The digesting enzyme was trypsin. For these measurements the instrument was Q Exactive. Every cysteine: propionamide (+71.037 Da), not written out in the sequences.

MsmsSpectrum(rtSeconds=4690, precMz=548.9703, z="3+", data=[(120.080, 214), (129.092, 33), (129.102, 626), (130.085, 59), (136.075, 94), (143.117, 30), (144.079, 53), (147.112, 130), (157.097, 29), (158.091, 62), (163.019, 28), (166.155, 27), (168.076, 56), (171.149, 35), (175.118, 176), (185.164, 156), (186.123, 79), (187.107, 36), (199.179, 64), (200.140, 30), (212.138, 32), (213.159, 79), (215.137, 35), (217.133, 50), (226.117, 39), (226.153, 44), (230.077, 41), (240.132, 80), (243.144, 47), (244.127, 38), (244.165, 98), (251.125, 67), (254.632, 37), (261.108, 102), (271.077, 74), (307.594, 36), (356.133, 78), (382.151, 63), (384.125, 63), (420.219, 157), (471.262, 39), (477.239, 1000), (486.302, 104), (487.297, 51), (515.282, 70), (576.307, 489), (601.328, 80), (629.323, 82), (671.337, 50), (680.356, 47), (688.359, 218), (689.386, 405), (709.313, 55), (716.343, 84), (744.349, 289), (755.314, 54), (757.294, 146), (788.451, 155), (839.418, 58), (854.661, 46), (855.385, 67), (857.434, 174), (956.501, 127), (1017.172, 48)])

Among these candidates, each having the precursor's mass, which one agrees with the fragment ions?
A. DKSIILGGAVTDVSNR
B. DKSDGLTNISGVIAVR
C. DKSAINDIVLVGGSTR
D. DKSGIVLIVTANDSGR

The answer is DKSAINDIVLVGGSTR, option C.

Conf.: 98%
Peak identities:
129.102: internal-VG-CO
157.097: internal-VG
158.091: y1-NH3
175.118: y1
185.164: internal-IV-CO
213.159: internal-IV
226.117: b2-H2O
230.077: internal-ND
244.127: b2
420.219: y4
477.239: y5
515.282: b5
576.307: y6
601.328: a6
629.323: b6
689.386: y7
744.349: b7
788.451: y8
839.418: b8-H2O
857.434: b8
956.501: b9